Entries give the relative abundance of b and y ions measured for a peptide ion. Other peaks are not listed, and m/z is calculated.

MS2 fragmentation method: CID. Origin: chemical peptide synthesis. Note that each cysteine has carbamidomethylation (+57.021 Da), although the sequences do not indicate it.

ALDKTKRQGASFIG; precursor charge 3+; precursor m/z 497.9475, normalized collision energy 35
185.128, 2 [b2]
189.123, 1 [y2]
265.153, 1 [b5++]
300.155, 1 [b3]
329.200, 1 [b6++]
336.192, 1 [y3]
407.251, 1 [b7++]
418.225, 1 [y8++]
423.224, 1 [y4]
428.250, 1 [b4]
471.280, 1 [b8++]
482.272, 1 [y9++]
529.298, 1 [b5]
532.796, 1 [y10++]
535.309, 1 [b10++]
551.282, 1 [y6]
578.825, 1 [b11++]
596.844, 1 [y11++]
652.359, 100 [b12++]
654.357, 4 [y12++]
657.393, 1 [b6]
679.341, 1 [y7]
708.902, 12 [b13++]
710.899, 1 [y13++]
813.494, 1 [b7]
835.442, 1 [y8]
941.553, 1 [b8]
998.574, 1 [b9]

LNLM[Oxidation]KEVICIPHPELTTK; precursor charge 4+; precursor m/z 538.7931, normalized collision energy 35
175.108, 1 [y3++]
228.134, 6 [b2]
248.160, 1 [y2]
296.171, 1 [y5++]
308.678, 1 [b5++]
341.218, 2 [b3]
344.697, 5 [y6++]
345.866, 1 [y9+++]
349.208, 1 [y3]
373.199, 4 [b6++]
399.210, 3 [y10+++]
413.227, 2 [y7++]
422.733, 11 [b7++]
436.904, 13 [y11+++]
461.753, 9 [y8++]
462.292, 5 [y4]
479.276, 5 [b8++]
488.254, 5 [b4]
512.941, 3 [y13+++]
518.295, 11 [y9++]
521.279, 11 [b13+++]
555.640, 4 [y14+++]
559.291, 3 [b9++]
591.335, 2 [y5]
598.311, 55 [y10++]
601.988, 3 [b15+++]
604.651, 18 [y15+++]
615.833, 4 [b10++]
616.349, 4 [b5]
635.671, 10 [b16+++]
642.346, 100 [y16+++]
654.853, 56 [y11++]
664.359, 2 [b11++]
669.353, 2 [b17+++]
680.360, 51 [y17+++]
688.388, 5 [y6]
704.387, 14 [y12++]
732.889, 4 [b12++]
745.391, 4 [b6]
768.908, 4 [y13++]
781.415, 1 [b13++]
825.446, 1 [y7]
832.956, 1 [y14++]
844.460, 8 [b7]
845.936, 3 [b14++]
902.478, 1 [b15++]
906.473, 1 [y15++]
922.499, 6 [y8]
953.002, 1 [b16++]
957.544, 1 [b8]
1035.583, 1 [y9]
1117.574, 1 [b9]

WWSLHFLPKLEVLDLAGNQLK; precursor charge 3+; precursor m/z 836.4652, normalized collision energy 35
251.653, 1 [y4++]
260.197, 2 [y2]
280.164, 1 [y5++]
372.224, 3 [y7++]
373.166, 10 [b2]
388.255, 3 [y3]
429.208, 1 [b6++]
429.738, 1 [y8++]
460.198, 2 [b3]
486.280, 4 [y9++]
502.298, 12 [y4]
534.277, 3 [b8++]
535.814, 1 [y10++]
559.320, 78 [y5]
573.282, 4 [b4]
598.324, 4 [b9++]
600.335, 4 [y11++]
630.357, 69 [y6]
710.341, 13 [b5]
719.388, 24 [b11++]
743.441, 57 [y7]
768.922, 68 [b12++]
769.451, 68 [y14++]
825.464, 47 [b13++]
857.409, 13 [b6]
858.468, 84 [y8]
882.977, 53 [b14++]
899.527, 33 [y16++]
939.519, 51 [b15++]
968.057, 64 [y17++]
970.493, 100 [b7]
971.552, 97 [y9]
975.038, 96 [b16++]
1003.549, 15 [b17++]
1024.599, 14 [y18++]
1060.570, 11 [b18++]
1068.115, 90 [y19++]
1070.620, 28 [y10]
1124.599, 26 [b19++]
1161.154, 13 [y20++]
1181.141, 65 [b20++]
1195.641, 8 [b9]
1199.663, 20 [y11]
1308.725, 3 [b10]
1312.747, 8 [y12]
1437.768, 2 [b11]
1440.842, 1 [y13]
1536.836, 1 [b12]
1537.895, 4 [y14]
1649.920, 1 [b13]
1650.979, 1 [y15]
1764.947, 1 [b14]
1878.031, 1 [b15]

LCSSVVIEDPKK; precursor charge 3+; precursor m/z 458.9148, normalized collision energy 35
138.108, 1 [y2++]
147.113, 4 [y1]
186.634, 5 [y3++]
244.147, 3 [y4++]
274.122, 17 [b2]
275.208, 3 [y2]
308.669, 7 [y5++]
361.154, 2 [b3]
365.211, 12 [y6++]
372.261, 13 [y3]
414.745, 10 [y7++]
448.186, 5 [b4]
464.279, 2 [y8++]
487.287, 9 [y4]
507.795, 6 [y9++]
547.254, 8 [b5]
551.311, 100 [y10++]
614.816, 7 [b11++]
616.330, 27 [y5]
631.326, 69 [y11++]
646.323, 13 [b6]
729.414, 17 [y6]
759.407, 5 [b7]
828.483, 4 [y7]
888.450, 1 [b8]
927.551, 1 [y8]
1003.477, 2 [b9]
1014.583, 1 [y9]
1101.615, 1 [y10]

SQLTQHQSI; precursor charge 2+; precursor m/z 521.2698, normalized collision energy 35
216.098, 70 [b2]
219.134, 9 [y2]
329.182, 36 [b3]
347.193, 4 [y3]
348.177, 1 [b6++]
357.182, 2 [y6++]
412.206, 13 [b7++]
413.725, 5 [y7++]
430.230, 15 [b4]
455.723, 83 [b8++]
477.754, 6 [y8++]
484.251, 26 [y4]
558.288, 6 [b5]
612.310, 18 [y5]
695.347, 20 [b6]
713.358, 77 [y6]
823.406, 18 [b7]
826.442, 100 [y7]
910.438, 9 [b8]
954.500, 1 [y8]

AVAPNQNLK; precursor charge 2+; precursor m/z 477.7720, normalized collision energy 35
147.113, 1 [y1]
171.113, 14 [b2]
242.150, 16 [b3]
251.653, 1 [y4++]
260.197, 1 [y2]
339.203, 1 [b4]
357.201, 35 [y6++]
374.240, 1 [y3]
392.719, 100 [y7++]
442.253, 2 [y8++]
453.246, 1 [b5]
502.298, 1 [y4]
581.304, 1 [b6]
616.341, 1 [y5]
695.347, 1 [b7]
713.394, 45 [y6]
784.431, 30 [y7]
808.431, 2 [b8]
883.500, 1 [y8]

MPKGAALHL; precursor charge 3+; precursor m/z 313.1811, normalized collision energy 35
132.102, 2 [y1]
179.101, 1 [b3++]
191.626, 1 [y3++]
227.145, 3 [y4++]
229.101, 1 [b2]
243.131, 2 [b5++]
262.663, 1 [y5++]
269.161, 1 [y2]
278.649, 1 [b6++]
335.191, 1 [b7++]
355.221, 3 [y7++]
357.195, 1 [b3]
382.245, 3 [y3]
403.721, 100 [b8++]
403.748, 100 [y8++]
414.217, 1 [b4]
453.282, 2 [y4]
485.254, 1 [b5]
524.319, 1 [y5]
556.291, 1 [b6]
581.341, 6 [y6]
669.375, 1 [b7]
709.436, 1 [y7]

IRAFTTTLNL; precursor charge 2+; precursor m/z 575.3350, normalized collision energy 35
246.145, 32 [y2]
270.192, 4 [b2]
295.176, 8 [b5++]
341.230, 2 [b3]
345.700, 1 [b6++]
359.229, 8 [y3]
396.224, 2 [b7++]
452.766, 17 [b8++]
460.277, 8 [y4]
488.298, 16 [b4]
509.788, 100 [b9++]
518.793, 3 [y9++]
561.324, 7 [y5]
589.346, 10 [b5]
662.372, 7 [y6]
690.393, 18 [b6]
791.441, 28 [b7]
809.440, 1 [y7]
880.477, 4 [y8]
904.525, 86 [b8]
1018.568, 8 [b9]
1036.579, 1 [y9]

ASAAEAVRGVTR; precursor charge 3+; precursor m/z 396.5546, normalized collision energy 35
138.587, 1 [y2++]
159.076, 8 [b2]
175.119, 1 [y1]
188.121, 1 [y3++]
216.632, 1 [y4++]
230.114, 1 [b3]
276.167, 1 [y2]
294.682, 1 [y5++]
301.151, 1 [b4]
344.217, 8 [y6++]
375.235, 1 [y3]
378.704, 2 [b8++]
379.735, 4 [y7++]
407.214, 1 [b9++]
430.193, 1 [b5]
432.257, 7 [y4]
456.749, 1 [b10++]
479.775, 19 [y9++]
501.230, 1 [b6]
507.272, 1 [b11++]
515.294, 100 [y10++]
558.810, 9 [y11++]
588.358, 1 [y5]
600.299, 1 [b7]
687.426, 1 [y6]
758.463, 1 [y7]
813.421, 1 [b9]

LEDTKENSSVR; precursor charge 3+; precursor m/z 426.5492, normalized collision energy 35
175.119, 3 [y1]
181.113, 1 [y3++]
224.629, 1 [y4++]
243.134, 21 [b2]
274.187, 1 [y2]
294.155, 1 [b5++]
346.172, 1 [y6++]
358.161, 3 [b3]
361.219, 4 [y3]
410.220, 7 [y7++]
448.251, 2 [y4]
459.209, 2 [b4]
459.214, 2 [b8++]
460.743, 22 [y8++]
502.730, 1 [b9++]
518.257, 100 [y9++]
552.264, 4 [b10++]
562.294, 6 [y5]
582.778, 27 [y10++]
587.304, 2 [b5]
691.337, 2 [y6]
716.346, 1 [b6]
819.432, 1 [y7]
830.389, 1 [b7]
917.421, 1 [b8]
920.480, 1 [y8]
1004.453, 1 [b9]

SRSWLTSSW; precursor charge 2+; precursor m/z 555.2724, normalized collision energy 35
205.097, 52 [y1]
244.140, 5 [b2]
259.130, 1 [b4++]
292.129, 42 [y2]
331.172, 3 [b3]
366.195, 1 [b6++]
379.161, 32 [y3]
409.711, 1 [b7++]
453.227, 9 [b8++]
480.209, 50 [y4]
511.756, 1 [y8++]
517.252, 16 [b4]
593.293, 13 [y5]
630.336, 83 [b5]
731.383, 79 [b6]
779.372, 2 [y6]
818.416, 45 [b7]
866.404, 9 [y7]
905.448, 100 [b8]
1022.505, 1 [y8]

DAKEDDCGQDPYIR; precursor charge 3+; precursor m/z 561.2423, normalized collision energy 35
158.087, 1 [b3++]
175.119, 4 [y1]
187.071, 4 [b2]
222.608, 1 [b4++]
226.137, 1 [y3++]
274.663, 27 [y4++]
288.203, 5 [y2]
315.166, 4 [b3]
332.177, 13 [y5++]
337.635, 1 [b6++]
396.206, 6 [y6++]
417.650, 9 [b7++]
424.717, 6 [y7++]
444.209, 8 [b4]
446.161, 9 [b8++]
451.266, 9 [y3]
504.732, 11 [y8++]
510.190, 52 [b9++]
548.319, 100 [y4]
559.236, 1 [b5]
616.230, 2 [b11++]
619.759, 1 [y10++]
663.346, 90 [y5]
674.263, 17 [b6]
684.280, 3 [y11++]
697.762, 4 [b12++]
748.328, 12 [y12++]
754.304, 22 [b13++]
783.846, 1 [y13++]
791.405, 9 [y6]
834.293, 20 [b7]
848.426, 9 [y7]
891.315, 10 [b8]
1008.457, 1 [y8]
1019.373, 5 [b9]
1134.400, 8 [b10]
1231.453, 1 [b11]
1394.516, 1 [b12]

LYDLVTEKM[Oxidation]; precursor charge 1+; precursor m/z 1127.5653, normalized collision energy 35
392.182, 42 [b3]
423.191, 18 [y3]
505.266, 23 [b4]
524.238, 89 [y4]
604.334, 85 [b5]
623.307, 18 [y5]
705.382, 32 [b6]
736.391, 65 [y6]
834.424, 100 [b7]
851.418, 24 [y7]
962.519, 43 [b8]
1014.481, 2 [y8]

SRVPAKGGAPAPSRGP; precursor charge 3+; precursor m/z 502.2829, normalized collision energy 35
172.108, 1 [b3++]
173.092, 1 [y2]
244.140, 12 [b2]
256.153, 1 [b5++]
257.143, 10 [y5++]
292.661, 1 [y6++]
320.200, 2 [b6++]
329.193, 1 [y3]
341.188, 42 [y7++]
343.209, 24 [b3]
348.711, 3 [b7++]
376.706, 3 [y8++]
377.222, 4 [b8++]
405.217, 2 [y9++]
412.741, 31 [b9++]
416.225, 3 [y4]
433.728, 1 [y10++]
440.262, 4 [b4]
461.267, 7 [b10++]
496.785, 8 [b11++]
497.775, 1 [y11++]
511.299, 27 [b5]
513.278, 58 [y5]
545.312, 1 [b12++]
584.315, 12 [y6]
588.828, 1 [b13++]
631.354, 11 [y14++]
639.394, 12 [b6]
666.878, 2 [b14++]
681.368, 100 [y7]
695.389, 2 [b15++]
696.415, 5 [b7]
709.405, 1 [y15++]
752.405, 3 [y8]
753.437, 4 [b8]
809.426, 4 [y9]
824.474, 31 [b9]
866.448, 10 [y10]
921.526, 1 [b10]
992.564, 1 [b11]